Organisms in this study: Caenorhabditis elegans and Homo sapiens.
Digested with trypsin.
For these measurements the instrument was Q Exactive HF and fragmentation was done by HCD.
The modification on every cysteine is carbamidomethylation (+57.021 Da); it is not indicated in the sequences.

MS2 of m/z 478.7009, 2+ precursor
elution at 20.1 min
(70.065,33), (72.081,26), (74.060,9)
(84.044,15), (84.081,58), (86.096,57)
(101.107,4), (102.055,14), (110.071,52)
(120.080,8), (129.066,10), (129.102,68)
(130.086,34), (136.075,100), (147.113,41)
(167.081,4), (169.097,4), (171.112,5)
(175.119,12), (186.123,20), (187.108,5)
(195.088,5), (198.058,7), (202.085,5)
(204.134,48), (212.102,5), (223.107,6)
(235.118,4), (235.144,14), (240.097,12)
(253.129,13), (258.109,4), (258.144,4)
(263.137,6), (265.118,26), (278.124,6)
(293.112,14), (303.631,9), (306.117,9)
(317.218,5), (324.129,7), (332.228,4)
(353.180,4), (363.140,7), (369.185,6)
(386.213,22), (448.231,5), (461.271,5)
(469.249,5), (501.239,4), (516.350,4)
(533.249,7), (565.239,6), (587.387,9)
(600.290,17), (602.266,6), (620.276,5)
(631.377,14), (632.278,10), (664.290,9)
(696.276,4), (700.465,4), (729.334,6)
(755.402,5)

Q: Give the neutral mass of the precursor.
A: 955.387 Da, i.e. (m/z − 1.00728) × 2.

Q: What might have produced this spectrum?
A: YEMM[Oxidation]PNR (prob. 0.95)

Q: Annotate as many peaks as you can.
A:
ion	m/z
y1	175.12
y3	386.21
y4	533.25
y5	664.29
b2	293.11
y3-NH3	369.19
y4-CH4SO	469.25
y5-CH4SO	600.29
y6-CH4SO	729.33
a2	265.12
Imm-P	70.07
Imm-E-H2O	84.04
Imm-E	102.06
Imm-Y	136.08
Probably co-isolated: EGHGLGSLGK, charge 2, m/z 477.75; its peaks: y1 147.11, y2 204.13, y3 317.22, b3 324.13, y5 461.27, y7 631.38